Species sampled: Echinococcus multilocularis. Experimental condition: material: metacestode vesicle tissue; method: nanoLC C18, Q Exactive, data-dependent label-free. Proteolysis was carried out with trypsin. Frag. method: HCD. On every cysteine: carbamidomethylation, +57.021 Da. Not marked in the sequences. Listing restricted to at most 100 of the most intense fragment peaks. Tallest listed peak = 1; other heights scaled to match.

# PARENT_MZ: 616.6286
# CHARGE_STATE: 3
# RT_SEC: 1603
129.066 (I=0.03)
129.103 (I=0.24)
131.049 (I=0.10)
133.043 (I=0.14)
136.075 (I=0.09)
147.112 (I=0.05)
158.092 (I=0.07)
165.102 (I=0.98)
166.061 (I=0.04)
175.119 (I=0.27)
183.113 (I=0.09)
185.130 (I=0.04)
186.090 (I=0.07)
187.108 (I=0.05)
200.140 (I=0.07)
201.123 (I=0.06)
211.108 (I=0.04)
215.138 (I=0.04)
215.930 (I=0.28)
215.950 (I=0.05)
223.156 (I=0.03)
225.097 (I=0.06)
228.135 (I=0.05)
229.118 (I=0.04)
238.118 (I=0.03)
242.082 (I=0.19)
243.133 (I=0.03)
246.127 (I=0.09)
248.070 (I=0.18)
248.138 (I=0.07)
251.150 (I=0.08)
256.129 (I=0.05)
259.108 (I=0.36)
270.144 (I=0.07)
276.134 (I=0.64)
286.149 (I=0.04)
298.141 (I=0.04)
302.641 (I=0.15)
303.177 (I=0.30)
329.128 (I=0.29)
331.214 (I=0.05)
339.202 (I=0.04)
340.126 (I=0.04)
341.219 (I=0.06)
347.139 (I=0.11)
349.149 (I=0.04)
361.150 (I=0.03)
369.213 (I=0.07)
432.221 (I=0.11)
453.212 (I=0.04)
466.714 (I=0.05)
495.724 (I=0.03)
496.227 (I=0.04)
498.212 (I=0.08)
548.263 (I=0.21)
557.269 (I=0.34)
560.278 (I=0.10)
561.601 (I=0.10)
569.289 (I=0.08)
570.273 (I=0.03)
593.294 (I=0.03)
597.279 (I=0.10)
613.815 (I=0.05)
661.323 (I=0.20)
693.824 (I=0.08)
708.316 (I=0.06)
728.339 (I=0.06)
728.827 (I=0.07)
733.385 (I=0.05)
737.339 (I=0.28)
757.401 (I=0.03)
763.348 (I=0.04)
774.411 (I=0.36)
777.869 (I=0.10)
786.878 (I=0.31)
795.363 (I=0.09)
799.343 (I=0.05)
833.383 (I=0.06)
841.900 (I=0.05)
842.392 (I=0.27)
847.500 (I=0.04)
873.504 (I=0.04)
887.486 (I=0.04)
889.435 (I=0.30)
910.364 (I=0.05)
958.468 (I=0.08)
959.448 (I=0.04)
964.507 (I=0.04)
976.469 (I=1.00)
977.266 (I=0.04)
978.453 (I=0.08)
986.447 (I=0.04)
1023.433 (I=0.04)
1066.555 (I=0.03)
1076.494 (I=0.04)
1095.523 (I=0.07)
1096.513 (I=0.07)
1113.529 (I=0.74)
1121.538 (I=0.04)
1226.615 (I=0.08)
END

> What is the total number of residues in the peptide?
Peptide length = 15 residues.

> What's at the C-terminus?
R, arginine.

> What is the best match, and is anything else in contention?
{"FQVSCIHSDLTQEQR": 0.99}

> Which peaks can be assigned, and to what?
| m/z | ion |
|---|---|
| 133.043 | immonium C(cam) |
| 158.092 | y1-NH3 |
| 175.119 | y1 |
| 187.108 | int. VS |
| 200.140 | int. QV-CO |
| 201.123 | int. DL-CO |
| 215.138 | int. LT |
| 223.156 | int. IH-CO |
| 225.097 | int. HS |
| 228.135 | int. QV |
| 229.118 | int. DL |
| 248.070 | int. SC |
| 248.138 | a2 |
| 251.150 | int. IH |
| 259.108 | b2-NH3 |
| 276.134 | b2 |
| 286.149 | y2-NH3 |
| 303.177 | y2 |
| 329.128 | int. VSC-H2O |
| 340.126 | int. HSD |
| 347.139 | int. VSC |
| 432.221 | y3 |
| 453.212 | int. IHSD |
| 498.212 | int. SCIH |
| 548.263 | y9-H2O²⁺ |
| 557.269 | y9²⁺ |
| 560.278 | y4 |
| 613.815 | y10²⁺ |
| 661.323 | y5 |
| 693.824 | y11²⁺ |
| 728.339 | y12-H2O²⁺ |
| 728.827 | y12-NH3²⁺ |
| 737.339 | y12²⁺ |
| 774.411 | y6 |
| 777.869 | y13-H2O²⁺ |
| 786.878 | y13²⁺ |
| 841.900 | y14-H2O²⁺ |
| 842.392 | y14-NH3²⁺ |
| 889.435 | y7 |
| 958.468 | y8-H2O |
| 959.448 | b8 |
| 976.469 | y8 |
| 1095.523 | y9-H2O |
| 1113.529 | y9 |
| 1226.615 | y10 |

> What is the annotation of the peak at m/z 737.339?
At m/z 737.339 the ion is y12²⁺, which denotes the last 12 residues (SCIHSDLTQEQR), charge 2+.

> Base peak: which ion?
m/z 976.469 is labelled y8, which refers to the last 8 residues (SDLTQEQR), charge 1+.